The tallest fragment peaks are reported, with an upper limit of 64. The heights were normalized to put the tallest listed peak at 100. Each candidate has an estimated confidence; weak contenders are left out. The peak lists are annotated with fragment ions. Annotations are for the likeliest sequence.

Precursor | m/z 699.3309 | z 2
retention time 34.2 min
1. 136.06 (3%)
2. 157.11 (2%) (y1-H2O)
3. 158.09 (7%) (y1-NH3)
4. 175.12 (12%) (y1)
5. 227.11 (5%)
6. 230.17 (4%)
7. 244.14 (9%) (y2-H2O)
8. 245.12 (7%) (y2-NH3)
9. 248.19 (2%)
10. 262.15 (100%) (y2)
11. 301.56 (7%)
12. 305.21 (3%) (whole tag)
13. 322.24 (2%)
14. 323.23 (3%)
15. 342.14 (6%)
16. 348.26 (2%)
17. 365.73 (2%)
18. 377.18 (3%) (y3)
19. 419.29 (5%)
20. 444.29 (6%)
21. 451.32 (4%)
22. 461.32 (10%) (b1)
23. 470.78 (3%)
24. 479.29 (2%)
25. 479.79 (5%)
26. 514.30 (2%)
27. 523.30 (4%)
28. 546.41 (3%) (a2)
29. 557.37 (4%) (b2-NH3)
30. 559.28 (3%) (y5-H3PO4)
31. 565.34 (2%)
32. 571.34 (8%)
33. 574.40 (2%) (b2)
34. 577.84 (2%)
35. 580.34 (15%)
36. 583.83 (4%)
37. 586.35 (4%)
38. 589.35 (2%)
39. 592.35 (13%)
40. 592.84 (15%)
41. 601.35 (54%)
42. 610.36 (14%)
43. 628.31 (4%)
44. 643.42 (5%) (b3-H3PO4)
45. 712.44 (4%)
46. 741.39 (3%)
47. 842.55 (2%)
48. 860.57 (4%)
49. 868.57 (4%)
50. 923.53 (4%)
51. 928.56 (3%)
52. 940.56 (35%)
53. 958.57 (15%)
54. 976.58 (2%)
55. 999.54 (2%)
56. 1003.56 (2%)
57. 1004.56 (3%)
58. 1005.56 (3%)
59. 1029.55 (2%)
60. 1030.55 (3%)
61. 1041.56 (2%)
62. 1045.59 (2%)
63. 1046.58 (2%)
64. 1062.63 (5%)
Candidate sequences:
  (tmtpro)-RIS(ph)S(ph)LDSR: 0.60
  (tmtpro)-RIS(ph)SLDS(ph)R: 0.35
Protein match: Synaptotagmin-17 (Syt17, Q920M7)
Protein's organism: Mus musculus

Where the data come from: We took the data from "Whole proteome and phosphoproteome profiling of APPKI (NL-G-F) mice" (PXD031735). Sample organism: Mus musculus. Sample conditions: material: brain. Protease: trypsin. The measurements used Q Exactive HF as the mass spectrometer and HCD for fragmentation.